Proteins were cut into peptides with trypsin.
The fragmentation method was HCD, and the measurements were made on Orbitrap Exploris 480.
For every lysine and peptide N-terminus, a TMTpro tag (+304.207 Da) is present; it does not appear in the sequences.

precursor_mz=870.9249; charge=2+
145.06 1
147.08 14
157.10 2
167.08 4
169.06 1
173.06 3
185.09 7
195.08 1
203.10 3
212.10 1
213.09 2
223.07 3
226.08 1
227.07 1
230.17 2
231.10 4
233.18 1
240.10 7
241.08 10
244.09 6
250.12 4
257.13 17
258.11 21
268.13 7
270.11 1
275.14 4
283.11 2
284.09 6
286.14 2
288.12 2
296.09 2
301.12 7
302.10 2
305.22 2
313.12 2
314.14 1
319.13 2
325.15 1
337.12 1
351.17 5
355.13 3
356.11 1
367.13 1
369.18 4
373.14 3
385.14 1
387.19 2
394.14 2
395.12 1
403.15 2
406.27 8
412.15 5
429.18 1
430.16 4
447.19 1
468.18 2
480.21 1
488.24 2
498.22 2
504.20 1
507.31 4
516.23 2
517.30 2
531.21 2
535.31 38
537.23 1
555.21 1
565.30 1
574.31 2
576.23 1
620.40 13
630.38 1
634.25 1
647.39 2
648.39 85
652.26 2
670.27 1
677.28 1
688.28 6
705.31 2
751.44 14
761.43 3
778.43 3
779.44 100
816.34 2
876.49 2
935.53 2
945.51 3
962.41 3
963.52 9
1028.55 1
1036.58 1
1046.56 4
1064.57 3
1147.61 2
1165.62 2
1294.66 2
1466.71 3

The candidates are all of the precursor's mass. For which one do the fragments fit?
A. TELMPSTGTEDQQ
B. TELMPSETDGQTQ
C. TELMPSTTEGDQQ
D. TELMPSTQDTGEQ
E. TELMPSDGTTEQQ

Option C: TELMPSTTEGDQQ.

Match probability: 0.99
Labelled peaks: int GD-CO (145.06), y1 (147.08), int PS-CO (157.10), int PS-H2O (167.08), int GD (173.06), int PS (185.09), int TT (203.10), int TE-H2O (213.09), int TE (231.10), int DQ (244.09), y2-H2O (257.13), y2-NH3 (258.11), int PST-H2O (268.13), int TEG-H2O (270.11), y2 (275.14), int EGD-H2O (284.09), int PST (286.14), int TEG (288.12), int GDQ (301.12), int EGD (302.10), whole tag (305.22), y3-NH3 (373.14), int PSTT (387.19), int TEGD (403.15), b1 (406.27), y4-H2O (429.18), y4-NH3 (430.16), y4 (447.19), a2 (507.31), int PSTTE (516.23), b2-H2O (517.30), b2 (535.31), y5 (576.23), a3 (620.40), b3-H2O (630.38), b3 (648.39), y6 (677.28), a4 (751.44), b4-H2O (761.43), b4 (779.44), b5 (876.49), a6 (935.53), b6-H2O (945.51), y9 (962.41), b6 (963.52), a7 (1036.58), b7-H2O (1046.56), b7 (1064.57), b8-H2O (1147.61), b8 (1165.62), b9 (1294.66), b11 (1466.71)